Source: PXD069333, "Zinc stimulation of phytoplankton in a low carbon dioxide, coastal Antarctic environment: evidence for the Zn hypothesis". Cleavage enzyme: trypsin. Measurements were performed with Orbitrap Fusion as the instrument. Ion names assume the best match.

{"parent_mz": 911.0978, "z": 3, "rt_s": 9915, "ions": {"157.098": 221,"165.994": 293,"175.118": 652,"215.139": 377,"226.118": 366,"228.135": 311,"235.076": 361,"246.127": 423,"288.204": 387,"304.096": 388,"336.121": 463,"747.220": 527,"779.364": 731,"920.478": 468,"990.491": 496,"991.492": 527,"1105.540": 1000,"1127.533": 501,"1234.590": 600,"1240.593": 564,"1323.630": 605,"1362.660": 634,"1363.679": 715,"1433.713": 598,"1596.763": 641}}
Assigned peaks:
175.12,y1
288.20,y2
920.48,y7
991.49,y8
1105.54,y9
1234.59,y10
1362.66,y11
1433.71,y12
1596.76,y13
336.12,b3
215.14,internal TL
228.14,internal LN
Leading candidate: DGYQTLLNTEYAQENANYAHFLR - very likely
Formula: C121H175N33O40; Calculated monoisotopic mass: 2730.2674 Da; Error: +1.5 ppm; Cleavages seen: 10 of 22; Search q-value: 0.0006; Observed mass: 2730.272 Da; Order taken from the database: D1-Y3, Q4-E10, N17-F21